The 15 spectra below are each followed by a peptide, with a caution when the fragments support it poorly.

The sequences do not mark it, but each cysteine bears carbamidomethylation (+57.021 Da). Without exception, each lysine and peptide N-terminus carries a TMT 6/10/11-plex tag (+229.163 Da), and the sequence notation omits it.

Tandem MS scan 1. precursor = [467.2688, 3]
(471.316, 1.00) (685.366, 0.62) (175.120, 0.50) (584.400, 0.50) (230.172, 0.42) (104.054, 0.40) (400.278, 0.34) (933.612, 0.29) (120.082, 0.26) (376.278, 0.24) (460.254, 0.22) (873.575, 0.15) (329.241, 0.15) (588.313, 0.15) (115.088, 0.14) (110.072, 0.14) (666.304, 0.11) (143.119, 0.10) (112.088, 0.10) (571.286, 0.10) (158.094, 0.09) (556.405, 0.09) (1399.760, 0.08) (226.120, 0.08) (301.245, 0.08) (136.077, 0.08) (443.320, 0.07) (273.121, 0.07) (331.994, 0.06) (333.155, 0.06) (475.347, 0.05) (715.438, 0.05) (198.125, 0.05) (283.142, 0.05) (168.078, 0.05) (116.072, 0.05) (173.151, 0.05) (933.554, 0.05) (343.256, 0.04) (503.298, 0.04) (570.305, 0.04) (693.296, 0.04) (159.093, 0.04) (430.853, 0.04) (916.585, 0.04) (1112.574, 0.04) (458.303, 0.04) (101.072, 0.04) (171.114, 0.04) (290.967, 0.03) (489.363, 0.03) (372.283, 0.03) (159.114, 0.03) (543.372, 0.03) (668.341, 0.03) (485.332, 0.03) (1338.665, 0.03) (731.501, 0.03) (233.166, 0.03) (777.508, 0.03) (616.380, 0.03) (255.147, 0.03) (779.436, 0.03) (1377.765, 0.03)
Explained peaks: y1+ (175.120), y4+ (460.254), y5+ (588.313), y6+ (685.366), b1+ (329.241), b2+ (400.278), b3+ (471.316), b4+ (584.400), b5+ (715.438), y1-NH3+ (158.094), y2-NH3+ (273.121), y5-H2O+ (570.305), y5-NH3+ (571.286), y6-NH3+ (668.341), a1+ (301.245), a2+ (372.283), a3+ (443.320), a4+ (556.405), int GL-CO (143.119), int GL (171.114), int PQ-CO (198.125), int PQ (226.120), int PQG (283.142), immonium Q (101.072), immonium M (104.054), immonium R-NH3 (112.088), tag ion (230.172)
Match: VAAIMPQGLDR
Chance of being right: 0.99
Theoretical neutral mass: 1398.7856 Da
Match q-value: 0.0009
Protein's organism: Cupriavidus necator

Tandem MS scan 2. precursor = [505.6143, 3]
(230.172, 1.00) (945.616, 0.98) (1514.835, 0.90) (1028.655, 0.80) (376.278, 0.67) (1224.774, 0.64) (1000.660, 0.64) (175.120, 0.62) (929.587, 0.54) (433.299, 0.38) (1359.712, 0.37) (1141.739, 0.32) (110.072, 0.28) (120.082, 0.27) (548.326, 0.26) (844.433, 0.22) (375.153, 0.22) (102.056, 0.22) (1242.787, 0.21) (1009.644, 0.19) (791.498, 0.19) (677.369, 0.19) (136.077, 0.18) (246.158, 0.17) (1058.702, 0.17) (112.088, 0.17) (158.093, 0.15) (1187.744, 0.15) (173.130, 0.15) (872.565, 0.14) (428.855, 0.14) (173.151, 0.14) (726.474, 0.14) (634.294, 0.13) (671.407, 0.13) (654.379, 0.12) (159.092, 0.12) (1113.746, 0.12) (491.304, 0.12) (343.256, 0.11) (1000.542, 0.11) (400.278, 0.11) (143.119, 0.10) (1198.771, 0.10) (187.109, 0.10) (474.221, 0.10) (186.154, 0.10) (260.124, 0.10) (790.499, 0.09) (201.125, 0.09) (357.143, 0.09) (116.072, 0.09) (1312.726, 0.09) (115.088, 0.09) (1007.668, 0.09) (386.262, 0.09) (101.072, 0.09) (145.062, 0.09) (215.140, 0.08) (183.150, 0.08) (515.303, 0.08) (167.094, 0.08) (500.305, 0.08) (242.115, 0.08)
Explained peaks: y1+ (175.120), y5+ (634.294), y7+ (844.433), y8+ (1000.542), b2+ (400.278), b3+ (515.303), b4+ (671.407), y1-NH3+ (158.093), b4-NH3+ (654.379), precursor+ (1514.835), immonium E (102.056), immonium R-NH3 (112.088), immonium W (159.092), tag ion (230.172)
Match: GLDRPLSWGER
Chance of being right: 0.90
Theoretical neutral mass: 1513.8204 Da
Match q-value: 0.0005
Protein's organism: Cupriavidus necator

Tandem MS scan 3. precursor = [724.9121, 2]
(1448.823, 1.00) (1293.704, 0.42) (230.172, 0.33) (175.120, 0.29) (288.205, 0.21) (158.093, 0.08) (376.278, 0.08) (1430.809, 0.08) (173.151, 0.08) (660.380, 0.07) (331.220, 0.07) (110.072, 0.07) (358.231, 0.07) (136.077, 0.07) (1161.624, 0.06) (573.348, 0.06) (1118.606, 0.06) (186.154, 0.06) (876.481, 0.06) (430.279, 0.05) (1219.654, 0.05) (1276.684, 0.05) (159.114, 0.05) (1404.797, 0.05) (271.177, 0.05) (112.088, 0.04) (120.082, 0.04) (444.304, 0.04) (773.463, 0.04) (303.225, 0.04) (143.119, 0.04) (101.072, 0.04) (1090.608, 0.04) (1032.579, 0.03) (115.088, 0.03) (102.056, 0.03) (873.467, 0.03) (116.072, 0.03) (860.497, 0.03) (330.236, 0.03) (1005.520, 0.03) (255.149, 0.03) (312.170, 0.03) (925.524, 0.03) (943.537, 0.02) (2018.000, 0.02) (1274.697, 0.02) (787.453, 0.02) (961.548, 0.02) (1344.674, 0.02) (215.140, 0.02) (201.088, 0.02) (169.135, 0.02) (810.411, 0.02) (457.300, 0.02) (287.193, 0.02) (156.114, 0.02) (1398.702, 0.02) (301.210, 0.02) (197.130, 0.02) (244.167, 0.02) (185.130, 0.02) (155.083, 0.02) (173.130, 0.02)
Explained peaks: y1+ (175.120), y2+ (288.205), y8+ (876.481), y9+ (1005.520), y10+ (1118.606), b1+ (331.220), b2+ (444.304), b3+ (573.348), b4+ (660.380), b5+ (773.463), b6+ (860.497), b7+ (961.548), b8+ (1032.579), b9+ (1161.624), b10+ (1274.697), y1-NH3+ (158.093), y2-NH3+ (271.177), b7-H2O+ (943.537), a1+ (303.225), precursor+ (1448.823), immonium E (102.056), immonium R-NH3 (112.088), tag ion (230.172)
Match: TLESLSTAELR
Chance of being right: 0.99
Theoretical neutral mass: 1447.8085 Da
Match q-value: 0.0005
Protein's organism: Cupriavidus necator

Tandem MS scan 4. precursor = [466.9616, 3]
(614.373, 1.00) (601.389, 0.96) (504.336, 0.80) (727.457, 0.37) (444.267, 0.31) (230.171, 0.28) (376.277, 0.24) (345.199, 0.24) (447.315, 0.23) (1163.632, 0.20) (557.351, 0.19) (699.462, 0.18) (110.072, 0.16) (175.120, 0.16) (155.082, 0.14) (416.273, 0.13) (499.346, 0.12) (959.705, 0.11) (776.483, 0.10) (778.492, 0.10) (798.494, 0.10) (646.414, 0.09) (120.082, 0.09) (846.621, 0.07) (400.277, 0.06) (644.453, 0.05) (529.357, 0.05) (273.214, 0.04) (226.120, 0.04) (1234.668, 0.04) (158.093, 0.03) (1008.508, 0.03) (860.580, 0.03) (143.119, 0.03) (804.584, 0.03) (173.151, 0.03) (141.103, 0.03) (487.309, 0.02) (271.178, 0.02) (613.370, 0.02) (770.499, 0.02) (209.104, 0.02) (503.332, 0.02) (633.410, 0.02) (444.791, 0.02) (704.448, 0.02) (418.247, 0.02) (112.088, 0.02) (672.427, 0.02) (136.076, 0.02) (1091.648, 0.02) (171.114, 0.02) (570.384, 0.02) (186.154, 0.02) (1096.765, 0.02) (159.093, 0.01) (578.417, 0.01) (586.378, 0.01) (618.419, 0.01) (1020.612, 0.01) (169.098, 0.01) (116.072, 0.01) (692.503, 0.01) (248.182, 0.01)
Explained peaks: y1+ (376.277), y2+ (447.315), y3+ (504.336), y4+ (601.389), y5+ (672.427), b1+ (345.199), b2+ (444.267), b3+ (557.351), b4+ (614.373), b5+ (727.457), b6+ (798.494), y3-NH3+ (487.309), a2+ (416.273), a3+ (529.357), a4+ (586.378), a5+ (699.462), a6+ (770.499), int AP-CO (141.103), int IG-CO (143.119), int PG (155.082), int AP (169.098), int IG (171.114), int APG (226.120), tag ion (230.171)
Match: DVIGLAPGAK
Chance of being right: 0.99
Theoretical neutral mass: 1397.8648 Da
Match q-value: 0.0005
Protein's organism: Cupriavidus necator

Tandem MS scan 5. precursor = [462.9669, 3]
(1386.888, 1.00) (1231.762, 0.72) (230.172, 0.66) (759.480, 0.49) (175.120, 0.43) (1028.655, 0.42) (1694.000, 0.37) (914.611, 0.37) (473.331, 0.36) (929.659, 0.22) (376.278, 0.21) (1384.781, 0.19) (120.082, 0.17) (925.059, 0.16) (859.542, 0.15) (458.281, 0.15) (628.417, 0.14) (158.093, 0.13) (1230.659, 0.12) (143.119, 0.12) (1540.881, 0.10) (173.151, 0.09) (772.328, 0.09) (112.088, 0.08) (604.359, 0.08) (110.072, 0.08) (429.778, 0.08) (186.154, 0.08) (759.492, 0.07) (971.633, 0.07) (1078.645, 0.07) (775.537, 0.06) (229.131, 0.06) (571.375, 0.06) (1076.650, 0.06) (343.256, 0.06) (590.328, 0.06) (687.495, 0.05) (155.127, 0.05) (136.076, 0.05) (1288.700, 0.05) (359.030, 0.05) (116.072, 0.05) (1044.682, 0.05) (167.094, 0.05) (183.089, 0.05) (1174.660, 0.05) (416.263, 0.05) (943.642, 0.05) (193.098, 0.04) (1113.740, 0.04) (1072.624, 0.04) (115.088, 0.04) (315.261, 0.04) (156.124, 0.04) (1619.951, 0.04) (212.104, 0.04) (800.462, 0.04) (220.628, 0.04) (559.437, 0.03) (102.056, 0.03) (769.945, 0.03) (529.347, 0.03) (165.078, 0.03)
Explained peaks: y1+ (175.120), y4+ (416.263), y5+ (529.347), y6+ (628.417), y8+ (800.462), b3+ (759.480), b4++ (429.778), b5+ (971.633), b6+ (1028.655), b7++ (571.375), y1-NH3+ (158.093), y2-NH3+ (229.131), a1+ (559.437), a5+ (943.642), precursor+ (1386.888), immonium R-NH3 (112.088), tag ion (230.172)
Match: KGDVIGIAR
Chance of being right: 0.99
Theoretical neutral mass: 1385.8760 Da
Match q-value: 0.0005
Protein's organism: Cupriavidus necator

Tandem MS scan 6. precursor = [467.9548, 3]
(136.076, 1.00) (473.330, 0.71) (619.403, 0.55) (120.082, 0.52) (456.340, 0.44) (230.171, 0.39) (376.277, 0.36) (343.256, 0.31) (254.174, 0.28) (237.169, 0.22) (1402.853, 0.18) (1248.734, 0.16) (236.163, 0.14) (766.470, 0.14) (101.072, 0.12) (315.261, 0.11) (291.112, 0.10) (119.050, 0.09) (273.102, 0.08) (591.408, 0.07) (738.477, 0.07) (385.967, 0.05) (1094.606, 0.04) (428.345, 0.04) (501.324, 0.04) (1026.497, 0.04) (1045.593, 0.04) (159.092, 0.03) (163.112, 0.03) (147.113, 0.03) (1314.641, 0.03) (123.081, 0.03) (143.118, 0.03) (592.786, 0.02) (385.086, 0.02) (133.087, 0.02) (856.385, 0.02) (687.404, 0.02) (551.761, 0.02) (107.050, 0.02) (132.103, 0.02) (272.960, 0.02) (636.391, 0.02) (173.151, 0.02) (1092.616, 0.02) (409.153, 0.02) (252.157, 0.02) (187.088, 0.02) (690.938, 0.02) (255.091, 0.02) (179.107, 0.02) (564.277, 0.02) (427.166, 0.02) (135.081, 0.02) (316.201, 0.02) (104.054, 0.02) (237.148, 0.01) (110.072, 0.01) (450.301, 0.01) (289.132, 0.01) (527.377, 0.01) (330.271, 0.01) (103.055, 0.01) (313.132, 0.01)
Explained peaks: y1+ (376.277), y2+ (473.330), y2++ (237.169), y3+ (636.391), b1+ (343.256), b2+ (456.340), b3+ (619.403), b4+ (766.470), a1+ (315.261), a2+ (428.345), a3+ (591.408), a4+ (738.477), immonium F (120.082), immonium Y (136.076), tag ion (230.171)
Match: IIYFYPK
Chance of being right: 0.99
Theoretical neutral mass: 1400.8474 Da
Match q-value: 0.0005
Protein's organism: Cupriavidus necator

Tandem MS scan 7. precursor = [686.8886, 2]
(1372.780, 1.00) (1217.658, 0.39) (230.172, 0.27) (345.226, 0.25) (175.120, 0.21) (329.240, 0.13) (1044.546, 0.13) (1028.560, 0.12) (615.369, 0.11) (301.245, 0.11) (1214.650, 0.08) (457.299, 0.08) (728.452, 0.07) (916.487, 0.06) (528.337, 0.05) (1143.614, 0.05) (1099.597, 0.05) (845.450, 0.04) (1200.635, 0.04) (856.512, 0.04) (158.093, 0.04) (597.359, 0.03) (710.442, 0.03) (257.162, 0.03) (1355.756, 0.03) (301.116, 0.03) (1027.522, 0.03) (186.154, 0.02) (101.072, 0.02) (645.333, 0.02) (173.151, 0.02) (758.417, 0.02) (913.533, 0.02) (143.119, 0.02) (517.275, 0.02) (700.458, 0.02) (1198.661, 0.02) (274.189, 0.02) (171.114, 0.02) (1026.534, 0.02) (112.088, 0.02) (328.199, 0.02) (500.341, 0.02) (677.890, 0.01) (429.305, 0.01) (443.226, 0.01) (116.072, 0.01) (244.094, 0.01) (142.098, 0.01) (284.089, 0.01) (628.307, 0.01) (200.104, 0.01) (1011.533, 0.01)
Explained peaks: y1+ (175.120), y2+ (274.189), y3+ (345.226), y5+ (517.275), y6+ (645.333), y7+ (758.417), y8+ (845.450), y9+ (916.487), y10+ (1044.546), b1+ (329.240), b2+ (457.299), b3+ (528.337), b4+ (615.369), b5+ (728.452), b6+ (856.512), b7+ (913.533), b8+ (1028.560), b9+ (1099.597), b10+ (1198.661), y1-NH3+ (158.093), y2-NH3+ (257.162), y3-NH3+ (328.199), y4-NH3+ (443.226), y6-NH3+ (628.307), y10-H2O+ (1026.534), y10-NH3+ (1027.522), b4-H2O+ (597.359), b5-H2O+ (710.442), b8-NH3+ (1011.533), a1+ (301.245), a2+ (429.305), a3+ (500.341), a5+ (700.458), precursor-H2O++ (677.890), precursor+ (1372.780), int AV-CO (143.119), int AV (171.114), int QA (200.104), int GDA (244.094), int QGD (301.116), immonium Q (101.072), immonium R-NH3 (112.088), tag ion (230.172)
Match: VQASIQGDAVR
Chance of being right: 0.99
Theoretical neutral mass: 1371.7673 Da
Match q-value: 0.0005
Protein's organism: Cupriavidus necator

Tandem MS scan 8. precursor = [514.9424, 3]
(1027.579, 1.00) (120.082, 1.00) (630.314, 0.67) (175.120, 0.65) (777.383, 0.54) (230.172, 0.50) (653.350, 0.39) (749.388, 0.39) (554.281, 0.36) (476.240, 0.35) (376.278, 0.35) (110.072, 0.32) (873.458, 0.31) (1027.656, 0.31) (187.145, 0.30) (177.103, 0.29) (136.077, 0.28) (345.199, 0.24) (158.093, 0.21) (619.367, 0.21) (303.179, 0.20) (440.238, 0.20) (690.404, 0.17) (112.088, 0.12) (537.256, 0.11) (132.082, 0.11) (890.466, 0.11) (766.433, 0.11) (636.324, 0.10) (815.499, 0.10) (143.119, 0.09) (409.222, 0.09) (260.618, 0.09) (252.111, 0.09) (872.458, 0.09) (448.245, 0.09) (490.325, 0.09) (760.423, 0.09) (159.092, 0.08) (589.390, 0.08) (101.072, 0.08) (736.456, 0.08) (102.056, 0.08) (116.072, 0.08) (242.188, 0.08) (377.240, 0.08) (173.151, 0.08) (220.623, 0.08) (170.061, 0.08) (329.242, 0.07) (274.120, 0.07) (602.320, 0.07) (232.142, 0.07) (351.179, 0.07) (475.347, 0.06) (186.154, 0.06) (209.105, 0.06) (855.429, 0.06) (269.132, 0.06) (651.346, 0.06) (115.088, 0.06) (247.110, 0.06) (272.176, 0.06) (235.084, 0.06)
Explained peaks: y1+ (175.120), y2+ (232.142), y3+ (303.179), y4+ (440.238), y4++ (220.623), y5+ (554.281), y6+ (653.350), y7+ (766.433), b1+ (345.199), b2+ (476.240), b4+ (630.314), b5+ (777.383), b6+ (890.466), y1-NH3+ (158.093), y5-NH3+ (537.256), y5-NH3++ (269.132), y6-NH3+ (636.324), b6-H2O+ (872.458), a2+ (448.245), a4+ (602.320), a5+ (749.388), int HA (209.105), int NH (252.111), int VNH (351.179), immonium H (110.072), immonium R-NH3 (112.088), immonium F (120.082), tag ion (230.172)
Match: DMPGFIVNHAGR
Chance of being right: 0.99
Theoretical neutral mass: 1541.7976 Da
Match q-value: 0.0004
Protein's organism: Cupriavidus necator

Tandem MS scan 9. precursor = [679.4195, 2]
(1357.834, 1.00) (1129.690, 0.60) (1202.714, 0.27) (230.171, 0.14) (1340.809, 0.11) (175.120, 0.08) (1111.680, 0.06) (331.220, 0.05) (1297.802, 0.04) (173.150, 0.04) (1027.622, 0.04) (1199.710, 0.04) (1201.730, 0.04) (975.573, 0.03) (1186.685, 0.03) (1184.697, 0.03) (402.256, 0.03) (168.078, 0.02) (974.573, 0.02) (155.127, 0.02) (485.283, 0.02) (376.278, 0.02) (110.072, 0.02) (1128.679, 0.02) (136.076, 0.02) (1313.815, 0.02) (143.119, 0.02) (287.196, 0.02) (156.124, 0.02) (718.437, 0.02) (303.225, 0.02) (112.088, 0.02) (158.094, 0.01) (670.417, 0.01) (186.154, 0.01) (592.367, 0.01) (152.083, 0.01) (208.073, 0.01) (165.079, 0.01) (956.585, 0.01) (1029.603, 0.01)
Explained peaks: y1+ (175.120), y5+ (485.283), y8+ (956.585), y9+ (1027.622), b1+ (331.220), b2+ (402.256), b9++ (592.367), y1-NH3+ (158.094), a1+ (303.225), precursor-H2O++ (670.417), precursor+ (1357.834), immonium R-NH3 (112.088), tag ion (230.171)
Match: TAGGKPAAAR
Chance of being right: 0.90
Theoretical neutral mass: 1356.8243 Da
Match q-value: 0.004
Protein's organism: Cupriavidus necator

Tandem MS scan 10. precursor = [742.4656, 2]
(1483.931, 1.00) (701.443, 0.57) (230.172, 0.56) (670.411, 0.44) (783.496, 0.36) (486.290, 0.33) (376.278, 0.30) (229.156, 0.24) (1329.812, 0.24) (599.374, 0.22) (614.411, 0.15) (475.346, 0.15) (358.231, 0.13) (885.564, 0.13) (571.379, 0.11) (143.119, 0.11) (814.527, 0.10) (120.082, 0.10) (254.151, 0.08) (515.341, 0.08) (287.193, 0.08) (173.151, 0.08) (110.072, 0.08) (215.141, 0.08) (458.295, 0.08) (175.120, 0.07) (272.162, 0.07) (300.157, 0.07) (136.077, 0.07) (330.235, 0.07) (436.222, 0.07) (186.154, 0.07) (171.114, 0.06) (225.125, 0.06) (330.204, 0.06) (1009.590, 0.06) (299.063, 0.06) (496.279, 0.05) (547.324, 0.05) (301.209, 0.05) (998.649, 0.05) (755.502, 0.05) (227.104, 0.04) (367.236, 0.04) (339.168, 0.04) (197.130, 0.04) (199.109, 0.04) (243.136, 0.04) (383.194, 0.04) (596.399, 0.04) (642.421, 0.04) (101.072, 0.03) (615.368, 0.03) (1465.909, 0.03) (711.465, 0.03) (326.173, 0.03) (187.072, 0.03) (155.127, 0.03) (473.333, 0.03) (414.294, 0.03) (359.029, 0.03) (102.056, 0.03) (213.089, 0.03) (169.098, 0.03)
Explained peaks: y1+ (376.278), y2+ (475.346), y4+ (701.443), y5+ (814.527), y6+ (885.564), y7+ (998.649), b1+ (287.193), b2+ (358.231), b3+ (486.290), b4+ (599.374), b5+ (670.411), b6+ (783.496), b8+ (1009.590), a2+ (330.235), a3+ (458.295), a4+ (571.379), a5+ (642.421), a6+ (755.502), precursor+ (1483.931), int PE-CO (199.109), int PE (227.104), int PEV (326.173), immonium Q (101.072), immonium E (102.056), tag ion (230.172)
Match: GAQIALPEVK
Chance of being right: 0.99
Theoretical neutral mass: 1482.9176 Da
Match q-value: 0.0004
Protein's organism: Cupriavidus necator

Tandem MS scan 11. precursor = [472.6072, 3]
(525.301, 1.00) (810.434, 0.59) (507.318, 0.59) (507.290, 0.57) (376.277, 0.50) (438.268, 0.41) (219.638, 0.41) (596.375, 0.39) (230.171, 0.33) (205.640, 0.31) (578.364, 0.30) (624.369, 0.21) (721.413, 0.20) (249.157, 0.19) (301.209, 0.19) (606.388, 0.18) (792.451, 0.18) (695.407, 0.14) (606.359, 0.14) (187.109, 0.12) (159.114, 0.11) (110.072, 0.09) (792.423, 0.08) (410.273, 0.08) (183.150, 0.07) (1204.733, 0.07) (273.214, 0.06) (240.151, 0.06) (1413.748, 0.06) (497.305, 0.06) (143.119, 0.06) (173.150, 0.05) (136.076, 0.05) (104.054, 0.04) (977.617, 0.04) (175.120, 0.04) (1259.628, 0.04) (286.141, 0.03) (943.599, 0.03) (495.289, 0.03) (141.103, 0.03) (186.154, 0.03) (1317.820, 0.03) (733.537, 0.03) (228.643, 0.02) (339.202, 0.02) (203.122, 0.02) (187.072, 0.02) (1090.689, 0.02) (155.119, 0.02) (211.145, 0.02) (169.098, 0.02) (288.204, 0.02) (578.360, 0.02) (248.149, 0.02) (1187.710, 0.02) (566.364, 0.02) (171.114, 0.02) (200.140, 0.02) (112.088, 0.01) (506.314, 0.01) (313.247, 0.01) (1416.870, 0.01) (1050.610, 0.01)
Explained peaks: y1+ (376.277), y2+ (507.318), y3+ (606.388), y4+ (721.413), y5+ (792.451), b1+ (301.209), b2+ (438.268), b2++ (219.638), b3+ (525.301), b4+ (624.369), b5+ (695.407), b6+ (810.434), b3-H2O+ (507.290), b4-H2O+ (606.359), b5-H2O++ (339.202), b6-H2O+ (792.423), a1+ (273.214), a2+ (410.273), a3+ (497.305), a4+ (596.375), int VA-CO (143.119), int SV-CO (159.114), int SV-H2O (169.098), int VA (171.114), int AD (187.072), int SV (187.109), int VAD (286.141), immonium M (104.054), immonium H (110.072), tag ion (230.171)
Match: AHSVADVMK
Chance of being right: 0.99
Theoretical neutral mass: 1414.8008 Da
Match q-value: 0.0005
Protein's organism: Cupriavidus necator

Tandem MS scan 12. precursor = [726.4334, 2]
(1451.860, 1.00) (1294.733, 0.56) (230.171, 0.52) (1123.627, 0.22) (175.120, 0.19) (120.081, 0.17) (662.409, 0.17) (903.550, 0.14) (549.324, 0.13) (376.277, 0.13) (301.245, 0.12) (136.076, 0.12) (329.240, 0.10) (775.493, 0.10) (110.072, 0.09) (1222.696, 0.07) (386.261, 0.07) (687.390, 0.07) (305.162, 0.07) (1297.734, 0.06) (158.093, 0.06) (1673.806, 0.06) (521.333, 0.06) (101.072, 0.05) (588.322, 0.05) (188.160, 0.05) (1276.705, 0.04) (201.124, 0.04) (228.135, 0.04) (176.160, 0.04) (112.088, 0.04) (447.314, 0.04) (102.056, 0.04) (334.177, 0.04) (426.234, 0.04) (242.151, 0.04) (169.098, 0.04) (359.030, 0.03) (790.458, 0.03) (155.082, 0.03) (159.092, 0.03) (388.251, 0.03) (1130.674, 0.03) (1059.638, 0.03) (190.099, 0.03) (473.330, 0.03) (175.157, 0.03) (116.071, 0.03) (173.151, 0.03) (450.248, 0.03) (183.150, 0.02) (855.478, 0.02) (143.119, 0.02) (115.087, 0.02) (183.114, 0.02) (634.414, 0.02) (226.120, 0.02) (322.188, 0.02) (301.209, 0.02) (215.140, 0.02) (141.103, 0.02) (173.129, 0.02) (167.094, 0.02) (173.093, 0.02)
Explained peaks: y1+ (175.120), y2+ (322.188), y4+ (450.248), y7+ (790.458), y10+ (1123.627), b1+ (329.240), b2+ (386.261), b3+ (549.324), b4+ (662.409), b5+ (775.493), b6+ (903.550), b8+ (1059.638), b9+ (1130.674), y1-NH3+ (158.093), y2-NH3+ (305.162), a1+ (301.245), a3+ (521.333), a4+ (634.414), precursor+ (1451.860), int VGA (228.135), int GYL (334.177), immonium Q (101.072), immonium R-NH3 (112.088), immonium F (120.081), immonium Y (136.076), tag ion (230.171)
Match: VGYLLQVGAFR
Chance of being right: 0.99
Theoretical neutral mass: 1450.8499 Da
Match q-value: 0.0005
Protein's organism: Cupriavidus necator

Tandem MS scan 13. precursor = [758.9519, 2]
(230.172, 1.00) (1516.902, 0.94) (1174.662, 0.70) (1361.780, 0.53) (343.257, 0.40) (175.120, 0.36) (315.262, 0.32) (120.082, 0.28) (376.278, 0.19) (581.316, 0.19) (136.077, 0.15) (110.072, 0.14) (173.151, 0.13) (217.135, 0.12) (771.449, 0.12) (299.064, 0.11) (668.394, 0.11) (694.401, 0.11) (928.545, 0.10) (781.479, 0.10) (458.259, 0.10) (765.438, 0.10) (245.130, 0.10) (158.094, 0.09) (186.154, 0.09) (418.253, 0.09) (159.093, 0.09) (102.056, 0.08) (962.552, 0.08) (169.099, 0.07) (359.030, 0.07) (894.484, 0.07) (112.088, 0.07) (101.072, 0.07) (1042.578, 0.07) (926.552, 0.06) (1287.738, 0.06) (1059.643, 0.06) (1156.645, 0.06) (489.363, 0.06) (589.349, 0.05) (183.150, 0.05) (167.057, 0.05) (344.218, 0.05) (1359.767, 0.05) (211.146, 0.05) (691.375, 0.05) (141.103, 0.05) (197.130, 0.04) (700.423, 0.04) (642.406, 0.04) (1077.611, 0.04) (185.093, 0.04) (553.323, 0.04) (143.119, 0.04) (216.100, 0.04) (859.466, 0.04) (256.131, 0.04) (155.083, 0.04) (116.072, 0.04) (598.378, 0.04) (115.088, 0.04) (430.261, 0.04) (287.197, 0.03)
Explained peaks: y1+ (175.120), y10+ (1077.611), y11+ (1174.662), b1+ (343.257), b4+ (598.378), b7+ (926.552), y1-NH3+ (158.094), y11-H2O+ (1156.645), a1+ (315.262), precursor+ (1516.902), int PSA (256.131), immonium Q (101.072), immonium R-NH3 (112.088), immonium F (120.082), tag ion (230.172)
Match: LPSALSQIVGFR
Chance of being right: 0.70

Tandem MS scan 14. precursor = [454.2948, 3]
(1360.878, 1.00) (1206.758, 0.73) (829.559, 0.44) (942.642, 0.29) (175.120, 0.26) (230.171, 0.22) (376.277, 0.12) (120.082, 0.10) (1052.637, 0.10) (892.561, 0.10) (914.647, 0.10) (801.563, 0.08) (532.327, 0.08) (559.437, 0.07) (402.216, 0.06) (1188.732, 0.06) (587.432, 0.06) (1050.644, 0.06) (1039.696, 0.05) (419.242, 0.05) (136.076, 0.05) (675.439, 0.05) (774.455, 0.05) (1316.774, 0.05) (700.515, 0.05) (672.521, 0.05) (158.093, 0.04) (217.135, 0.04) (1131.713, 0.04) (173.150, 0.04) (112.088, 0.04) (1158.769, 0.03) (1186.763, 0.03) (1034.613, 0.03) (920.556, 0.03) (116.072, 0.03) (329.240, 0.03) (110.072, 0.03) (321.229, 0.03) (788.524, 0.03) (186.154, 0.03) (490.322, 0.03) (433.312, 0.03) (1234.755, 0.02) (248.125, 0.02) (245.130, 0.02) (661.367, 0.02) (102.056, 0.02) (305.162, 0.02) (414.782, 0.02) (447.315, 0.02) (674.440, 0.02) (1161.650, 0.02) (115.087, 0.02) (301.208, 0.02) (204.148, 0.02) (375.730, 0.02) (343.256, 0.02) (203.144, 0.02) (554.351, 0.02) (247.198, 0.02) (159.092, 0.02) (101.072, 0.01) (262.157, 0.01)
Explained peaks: y1+ (175.120), y3+ (419.242), y4+ (532.327), y5+ (661.367), y6+ (774.455), b1+ (587.432), b2+ (700.515), b3+ (829.559), b4+ (942.642), b5+ (1039.696), b6+ (1186.763), y1-NH3+ (158.093), y2-NH3+ (305.162), y3-NH3+ (402.216), a1+ (559.437), a2+ (672.521), a3+ (801.563), a4+ (914.647), a6+ (1158.769), precursor+ (1360.878), immonium E (102.056), immonium R-NH3 (112.088), immonium F (120.082), tag ion (230.171)
Match: KLELPFR
Chance of being right: 0.99
Theoretical neutral mass: 1359.8644 Da
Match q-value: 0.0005
Protein's organism: Cupriavidus necator

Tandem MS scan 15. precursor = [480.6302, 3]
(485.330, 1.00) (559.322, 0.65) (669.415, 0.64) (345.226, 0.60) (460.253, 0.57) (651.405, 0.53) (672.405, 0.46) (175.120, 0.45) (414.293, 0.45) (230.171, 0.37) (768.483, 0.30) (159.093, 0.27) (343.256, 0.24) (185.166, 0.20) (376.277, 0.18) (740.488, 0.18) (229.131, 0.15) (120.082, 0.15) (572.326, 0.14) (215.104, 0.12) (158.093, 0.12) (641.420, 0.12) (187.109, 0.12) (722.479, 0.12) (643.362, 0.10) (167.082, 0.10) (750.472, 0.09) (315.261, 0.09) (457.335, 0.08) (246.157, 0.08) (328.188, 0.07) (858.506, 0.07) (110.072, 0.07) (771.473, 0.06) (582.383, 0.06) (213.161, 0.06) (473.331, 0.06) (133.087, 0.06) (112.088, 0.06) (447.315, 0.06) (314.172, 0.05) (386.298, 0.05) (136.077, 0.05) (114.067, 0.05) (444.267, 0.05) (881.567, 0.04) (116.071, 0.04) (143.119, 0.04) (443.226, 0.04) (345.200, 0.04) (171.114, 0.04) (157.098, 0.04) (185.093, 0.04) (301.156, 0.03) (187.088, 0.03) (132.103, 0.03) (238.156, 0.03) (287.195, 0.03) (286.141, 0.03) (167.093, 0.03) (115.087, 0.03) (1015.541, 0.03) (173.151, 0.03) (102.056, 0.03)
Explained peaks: y1+ (175.120), y2+ (246.157), y3+ (345.226), y4+ (460.253), y5+ (559.322), y6+ (672.405), y7+ (771.473), y8+ (858.506), b1+ (343.256), b2+ (414.293), b3+ (485.330), b4+ (582.383), b5+ (669.415), b6+ (768.483), b7+ (881.567), y1-NH3+ (158.093), y2-NH3+ (229.131), y4-NH3+ (443.226), b5-H2O+ (651.405), b6-H2O+ (750.472), a1+ (315.261), a2+ (386.298), a3+ (457.335), a5+ (641.420), a6+ (740.488), int VA-CO (143.119), int PS-CO (157.098), int PS-H2O (167.082), int VA (171.114), int PS (185.093), int VL-CO (185.166), int SV (187.109), int VL (213.161), int VD (215.104), int DVA (286.141), int VDV (314.172), int LVD (328.188), immonium R-NH3 (112.088), tag ion (230.171)
Match: LAAPSVLVDVAR
Chance of being right: 0.99
Theoretical neutral mass: 1438.8711 Da
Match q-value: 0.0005
Protein's organism: Cupriavidus necator

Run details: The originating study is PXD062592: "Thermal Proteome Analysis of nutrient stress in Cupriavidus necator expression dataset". Sample source (organism): Cupriavidus necator H16. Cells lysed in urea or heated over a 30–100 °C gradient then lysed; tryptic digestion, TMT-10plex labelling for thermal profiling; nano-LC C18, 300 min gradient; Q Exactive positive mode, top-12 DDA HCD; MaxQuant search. Digest: trypsin. The instrument in this experiment was Q Exactive. Peaks come from MaxQuant's processed lists, in which most multiply charged fragments are given as 1+.